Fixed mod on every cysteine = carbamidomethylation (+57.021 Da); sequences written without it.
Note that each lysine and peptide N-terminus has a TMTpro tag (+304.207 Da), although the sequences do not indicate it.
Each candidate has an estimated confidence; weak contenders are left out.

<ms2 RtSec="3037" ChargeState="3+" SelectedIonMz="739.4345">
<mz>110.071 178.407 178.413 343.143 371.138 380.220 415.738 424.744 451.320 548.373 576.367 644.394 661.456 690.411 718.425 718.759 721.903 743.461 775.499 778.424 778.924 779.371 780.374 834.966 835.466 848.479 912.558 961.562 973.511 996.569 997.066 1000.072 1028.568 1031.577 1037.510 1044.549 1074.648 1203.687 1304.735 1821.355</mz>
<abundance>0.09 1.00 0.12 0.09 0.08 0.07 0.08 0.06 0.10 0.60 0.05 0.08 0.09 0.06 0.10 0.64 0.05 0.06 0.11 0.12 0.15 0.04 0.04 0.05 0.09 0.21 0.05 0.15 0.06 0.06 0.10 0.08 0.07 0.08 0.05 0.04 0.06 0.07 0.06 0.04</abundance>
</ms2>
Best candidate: SALNSAILETHNLPK [confident]
PTMs: only the fixed ones
Monoisotopic mass: 2215.2822 Da
Precursor mass error: -0.2 ppm
Bonds covered: 11 of 14
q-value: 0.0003
Protein's organism: Homo sapiens
Order not shown by the fragments: S1-L3, S5-A6
Peaks accounted for:
110.071,H immonium
451.320,y1
548.373,y2
576.367,b3
661.456,y3
690.411,b4
775.499,y4
778.424,b12 2+
778.924,b12 2+ M+1
834.966,b13 2+
835.466,b13 2+ M+1
848.479,b6
912.558,y5
961.562,b7
1074.648,b8
1203.687,b9
1304.735,b10

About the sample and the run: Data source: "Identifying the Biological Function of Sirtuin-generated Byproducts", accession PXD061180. Derived from Homo sapiens. Conditions of this sample: strain: HCT116; material: cell lysate; extract: soluble fraction after 48-58 °C heat gradient; multiplexed treatments: water control, O-acetyl-ADP-ribose, ADP-ribose, nicotinamide, NAD, AMP (1 mM each). The peptides come from proteins digested with trypsin. MS2 spectra: HCD, acquired on Orbitrap Fusion Lumos.